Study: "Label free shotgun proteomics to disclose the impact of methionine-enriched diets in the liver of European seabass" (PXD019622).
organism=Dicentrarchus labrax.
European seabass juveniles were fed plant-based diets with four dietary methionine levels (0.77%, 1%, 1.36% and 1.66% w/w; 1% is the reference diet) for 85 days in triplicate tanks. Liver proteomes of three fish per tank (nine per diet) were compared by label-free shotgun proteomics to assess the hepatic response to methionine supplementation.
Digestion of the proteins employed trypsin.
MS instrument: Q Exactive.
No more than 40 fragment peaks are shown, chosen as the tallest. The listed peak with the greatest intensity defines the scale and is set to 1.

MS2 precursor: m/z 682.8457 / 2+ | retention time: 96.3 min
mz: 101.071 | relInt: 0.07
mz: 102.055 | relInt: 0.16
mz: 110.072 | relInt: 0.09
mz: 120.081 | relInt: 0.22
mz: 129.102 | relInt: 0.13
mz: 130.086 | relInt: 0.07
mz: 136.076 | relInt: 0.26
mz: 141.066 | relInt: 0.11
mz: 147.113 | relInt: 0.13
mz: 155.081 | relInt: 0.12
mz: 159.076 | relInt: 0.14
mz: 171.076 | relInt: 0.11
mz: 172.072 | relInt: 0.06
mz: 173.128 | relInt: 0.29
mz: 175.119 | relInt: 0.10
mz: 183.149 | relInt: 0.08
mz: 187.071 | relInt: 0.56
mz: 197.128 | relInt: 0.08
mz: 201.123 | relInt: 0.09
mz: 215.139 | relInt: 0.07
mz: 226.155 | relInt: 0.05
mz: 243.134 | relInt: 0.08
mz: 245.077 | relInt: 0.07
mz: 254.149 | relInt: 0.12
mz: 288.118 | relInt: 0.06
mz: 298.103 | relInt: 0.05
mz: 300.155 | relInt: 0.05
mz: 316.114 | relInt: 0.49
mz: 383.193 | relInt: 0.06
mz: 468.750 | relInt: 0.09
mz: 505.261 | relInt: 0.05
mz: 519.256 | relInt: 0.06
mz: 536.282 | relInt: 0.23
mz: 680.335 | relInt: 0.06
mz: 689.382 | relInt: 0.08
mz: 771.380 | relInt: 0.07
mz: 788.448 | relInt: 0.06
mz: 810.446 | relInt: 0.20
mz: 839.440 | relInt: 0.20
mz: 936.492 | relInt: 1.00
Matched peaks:
102.055	immonium E
120.081	immonium F
136.076	immonium Y
155.081	int(PG)
159.076	a2
175.119	y1
187.071	b2
215.139	int(EL-CO)
243.134	int(EL)
245.077	int(DE)
254.149	int(PGV)
288.118	a3
298.103	b3-H2O
316.114	b3
468.750	y8^2
519.256	y4-NH3
536.282	y4
839.440	y7
936.492	y8
Putative peptide: ADELPGVFPYTR
How sure: 99%
Competing matches: none
PTMs: none | Error: -0.3 ppm | Backbone bonds with an ion: 6 of 11 | Protein: Methylmalonyl-CoA mutase, mitochondrial (mmut, A0A8C4I3N6) | Protein positions: 86-97 | Protein's organism: Dicentrarchus labrax | Precursor neutral mass: 1363.677 Da